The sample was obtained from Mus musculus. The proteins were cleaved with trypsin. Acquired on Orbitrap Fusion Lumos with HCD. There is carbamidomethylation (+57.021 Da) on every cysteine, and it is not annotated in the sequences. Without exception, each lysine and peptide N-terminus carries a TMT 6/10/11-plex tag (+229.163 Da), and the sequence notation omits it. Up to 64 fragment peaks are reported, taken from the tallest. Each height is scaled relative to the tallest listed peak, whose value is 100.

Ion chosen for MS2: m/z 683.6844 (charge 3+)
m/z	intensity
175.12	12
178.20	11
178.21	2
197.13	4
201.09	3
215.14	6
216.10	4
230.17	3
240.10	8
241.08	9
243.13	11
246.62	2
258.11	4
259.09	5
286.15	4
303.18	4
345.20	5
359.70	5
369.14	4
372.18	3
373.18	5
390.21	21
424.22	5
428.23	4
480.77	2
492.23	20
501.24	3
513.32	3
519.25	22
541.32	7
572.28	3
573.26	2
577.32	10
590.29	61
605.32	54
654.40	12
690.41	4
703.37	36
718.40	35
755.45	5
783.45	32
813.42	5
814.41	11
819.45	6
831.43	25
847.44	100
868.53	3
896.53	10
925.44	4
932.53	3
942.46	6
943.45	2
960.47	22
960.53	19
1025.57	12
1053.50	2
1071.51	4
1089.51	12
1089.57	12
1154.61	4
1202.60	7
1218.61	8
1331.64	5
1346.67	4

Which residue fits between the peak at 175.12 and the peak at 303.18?
The spacing comes out at 128.06. That corresponds to glutamine (Q), residue mass 128.06.

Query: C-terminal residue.
R = arginine.

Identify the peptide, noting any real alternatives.
DM(ox)LLELEEQLAESQR (99%)

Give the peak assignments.
b5 847.44
y5 590.29
b3 605.32
y6 703.37
b4 718.40
b5-CH4SO 783.45
y7 831.43
y4 519.25
y8 960.47
y3 390.21
b2 492.23
b6 960.53
b4-CH4SO 654.40
b7 1089.57
b7-CH4SO 1025.57
y1 175.12
y9 1089.51
LE internal 243.13
y7-NH3 814.41
a3 577.32
b6-CH4SO 896.53
EE-H2O internal 241.08
b8 1218.61
EQ-H2O internal 240.10
y10 1202.60
b3-CH4SO 541.32
a5 819.45
y8-H2O 942.46
LE-CO internal 215.14
y3-NH3 373.18
b1 345.20
y11 1331.64
y7-H2O 813.42
EE internal 259.09
y9-H2O 1071.51
EQ internal 258.11
y2 303.18
a4 690.41
b8-CH4SO 1154.61
y2-NH3 286.15
b2-CH4SO 428.23
b9 1346.67
SQ internal 216.10
a6 932.53
y4-H2O 501.24
y5-H2O 572.28
AE internal 201.09
ELE internal 372.18
tag ion 230.17
y5-NH3 573.26
y8-NH3 943.45

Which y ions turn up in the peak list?
y1, y2, y3, y4, y5, y6, y7, y8, y9, y10 and y11.

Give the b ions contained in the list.
b1, b2, b3, b4, b5, b6, b7, b8 and b9.

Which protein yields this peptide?
Leucine-rich repeat flightless-interacting protein 1 (Lrrfip1, Q3UZ39), residues 141 to 155.